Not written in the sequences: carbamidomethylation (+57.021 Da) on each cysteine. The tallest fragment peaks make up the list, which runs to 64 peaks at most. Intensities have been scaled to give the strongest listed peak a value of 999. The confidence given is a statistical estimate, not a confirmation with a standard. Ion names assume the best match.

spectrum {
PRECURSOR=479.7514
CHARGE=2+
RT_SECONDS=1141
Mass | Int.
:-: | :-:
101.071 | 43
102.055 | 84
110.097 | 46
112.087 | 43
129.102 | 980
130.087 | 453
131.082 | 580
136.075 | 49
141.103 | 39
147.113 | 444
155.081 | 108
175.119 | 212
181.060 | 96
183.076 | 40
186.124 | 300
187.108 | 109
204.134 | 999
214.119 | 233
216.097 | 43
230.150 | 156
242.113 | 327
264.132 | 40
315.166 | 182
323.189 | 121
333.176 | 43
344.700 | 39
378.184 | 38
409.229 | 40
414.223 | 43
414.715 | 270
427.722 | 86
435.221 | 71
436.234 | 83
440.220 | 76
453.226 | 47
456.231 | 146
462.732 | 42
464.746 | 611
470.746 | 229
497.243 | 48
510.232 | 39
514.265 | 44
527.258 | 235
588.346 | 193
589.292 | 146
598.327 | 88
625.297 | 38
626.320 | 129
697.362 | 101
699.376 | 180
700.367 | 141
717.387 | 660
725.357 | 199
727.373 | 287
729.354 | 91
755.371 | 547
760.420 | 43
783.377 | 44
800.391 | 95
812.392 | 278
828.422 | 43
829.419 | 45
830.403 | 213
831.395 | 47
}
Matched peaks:
147.113 y1
204.134 y2
333.176 y3
588.346 y5
717.387 y6
242.113 b2
527.258 b4
264.132 b4++
626.320 b5
755.371 b6
378.184 b6++
812.392 b7
129.102 y1-H2O
130.087 y1-NH3
186.124 y2-H2O
187.108 y2-NH3
315.166 y3-H2O
699.376 y6-H2O
700.367 y6-NH3
828.422 y7-NH3
414.223 y7-H2O++
414.715 y7-NH3++
510.232 b4-NH3
214.119 a2
598.327 a5
727.373 a6
470.746 prec-H2O++
514.265 int. ERVE
101.071 Q immonium
102.055 E immonium
112.087 R-NH3 immonium
829.419 y7-NH3 isotope
Top candidate: [Delta:H(2)C(2)]-SQERVEGK (0.90)
PTMs: an acetaldehyde adduct on the N-terminus | Mass error: +0.3 ppm | Matched intensity: 67% | Protein match: Argininosuccinate synthase (ASS1, P00966) | Organism: Homo sapiens | Order taken from the database: S1-Q2

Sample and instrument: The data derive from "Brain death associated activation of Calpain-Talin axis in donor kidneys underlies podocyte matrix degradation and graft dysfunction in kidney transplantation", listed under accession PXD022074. The sample originates from Homo sapiens. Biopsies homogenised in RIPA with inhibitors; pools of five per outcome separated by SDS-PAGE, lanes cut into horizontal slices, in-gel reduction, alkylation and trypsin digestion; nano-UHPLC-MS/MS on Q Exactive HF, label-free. The sample: run type: fraction series; material: kidney cortex biopsy, pooled; fraction: gel slice 14. Proteolysis was carried out with trypsin. Instrument = Q Exactive HF.